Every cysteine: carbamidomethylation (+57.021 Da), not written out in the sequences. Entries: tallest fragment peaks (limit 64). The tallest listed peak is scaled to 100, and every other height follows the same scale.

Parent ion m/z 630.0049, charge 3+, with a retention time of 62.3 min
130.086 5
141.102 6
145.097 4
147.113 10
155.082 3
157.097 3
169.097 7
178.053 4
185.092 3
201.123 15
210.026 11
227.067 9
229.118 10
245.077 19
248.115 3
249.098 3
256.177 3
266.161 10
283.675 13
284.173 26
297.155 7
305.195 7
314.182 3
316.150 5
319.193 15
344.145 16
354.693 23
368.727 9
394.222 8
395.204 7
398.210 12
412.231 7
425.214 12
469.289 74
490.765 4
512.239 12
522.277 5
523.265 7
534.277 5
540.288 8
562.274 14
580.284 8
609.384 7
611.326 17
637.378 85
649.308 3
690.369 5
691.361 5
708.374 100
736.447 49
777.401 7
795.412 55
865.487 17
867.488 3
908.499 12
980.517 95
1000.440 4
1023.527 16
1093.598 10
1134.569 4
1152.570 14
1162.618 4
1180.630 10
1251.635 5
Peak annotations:
147.11: y1
284.17: y2
412.23: y3
540.29: y4
611.33: y5
708.37: y6
354.69: y6(2+)
795.41: y7
398.21: y7(2+)
908.50: y8
1023.53: y9
1152.57: y10
1251.64: y11
256.18: b2
469.29: b4
283.68: b5(2+)
637.38: b6
319.19: b6(2+)
736.45: b7
368.73: b7(2+)
865.49: b8
980.52: b9
490.77: b9(2+)
1093.60: b10
1180.63: b11
130.09: y1-17
266.16: y2-18
394.22: y3-18
395.20: y3-17
522.28: y4-18
523.27: y4-17
777.40: y7-18
1162.62: b11-18
609.38: a6
141.10: internal PA-28
157.10: internal SP-28
169.10: internal PA
185.09: internal SP
201.12: internal LS
227.07: internal ED-18
229.12: internal VE
245.08: internal ED
297.16: internal PAQ
316.15: internal DLS
344.15: internal VED
425.21: internal PAQQ
512.24: internal PAVED
562.27: internal PAQQH
Top hit: VRVNPAVEDLSPAQQHK (99%)
Formula: C81H134N26O26
Calculated monoisotopic mass: 1886.9963 Da
Backbone bonds with an ion: 14 of 16
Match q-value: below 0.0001
From protein: Uncharacterized protein (LtaPh_2206691, A0A640KGV0)
Protein's organism: Leishmania tarentolae
Measured neutral mass: 1886.993 Da

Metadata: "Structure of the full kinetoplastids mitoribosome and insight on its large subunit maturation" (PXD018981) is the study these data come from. The study covers Leishmania tarentolae and Trypanosoma cruzi cruzi. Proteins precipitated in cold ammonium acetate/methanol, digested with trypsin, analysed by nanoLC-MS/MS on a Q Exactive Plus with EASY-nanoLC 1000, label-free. Proteins were digested with trypsin.